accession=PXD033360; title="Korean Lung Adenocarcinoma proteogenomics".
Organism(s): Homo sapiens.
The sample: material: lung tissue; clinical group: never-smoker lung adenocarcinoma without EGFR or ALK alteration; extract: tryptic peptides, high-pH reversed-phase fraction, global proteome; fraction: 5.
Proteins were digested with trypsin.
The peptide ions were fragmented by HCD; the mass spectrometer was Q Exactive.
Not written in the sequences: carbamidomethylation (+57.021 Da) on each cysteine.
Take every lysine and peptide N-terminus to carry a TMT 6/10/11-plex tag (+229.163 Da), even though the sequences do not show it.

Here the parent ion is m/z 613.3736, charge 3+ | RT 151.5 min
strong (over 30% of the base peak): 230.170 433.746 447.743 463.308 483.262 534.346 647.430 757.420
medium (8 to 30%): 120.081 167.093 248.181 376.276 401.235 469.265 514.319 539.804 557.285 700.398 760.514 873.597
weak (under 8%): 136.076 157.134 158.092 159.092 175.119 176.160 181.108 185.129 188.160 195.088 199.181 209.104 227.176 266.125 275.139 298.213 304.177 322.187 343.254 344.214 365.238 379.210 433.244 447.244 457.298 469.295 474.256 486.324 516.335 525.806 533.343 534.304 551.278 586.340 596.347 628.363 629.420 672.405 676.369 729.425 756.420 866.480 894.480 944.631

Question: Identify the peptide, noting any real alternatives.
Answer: NGLWGHALLLASK (near certain)

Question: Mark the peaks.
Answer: {"376.276": "y1", "463.308": "y2", "534.346": "y3", "647.430": "y4", "760.514": "y5", "873.597": "y6", "944.631": "y7", "344.214": "b1", "401.235": "b2", "514.319": "b3", "700.398": "b4", "757.420": "b5", "894.480": "b6", "447.743": "b6(2+)", "483.262": "b7(2+)", "539.804": "b8(2+)", "596.347": "b9(2+)", "516.335": "y3-H2O", "629.420": "y4-H2O", "474.256": "b7-H2O(2+)", "486.324": "a3", "672.405": "a4", "729.425": "a5", "866.480": "a6", "157.134": "AL-CO internal", "167.093": "GH-CO internal", "181.108": "HA-CO internal", "185.129": "AL internal", "195.088": "GH internal", "199.181": "LL-CO internal", "209.104": "HA internal", "227.176": "LL internal", "266.125": "GHA internal", "298.213": "ALL internal", "322.187": "HAL internal", "379.210": "GHAL internal", "159.092": "immonium W", "230.170": "tag ion"}

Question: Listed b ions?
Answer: b1, b2, b3, b4, b5, b6, b7, b8 and b9.

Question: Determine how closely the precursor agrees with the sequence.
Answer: Expected m/z 613.3733; deviation +0.5 ppm.

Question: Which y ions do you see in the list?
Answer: y1, y2, y3, y4, y5, y6 and y7.

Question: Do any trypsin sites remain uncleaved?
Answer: Count: 0.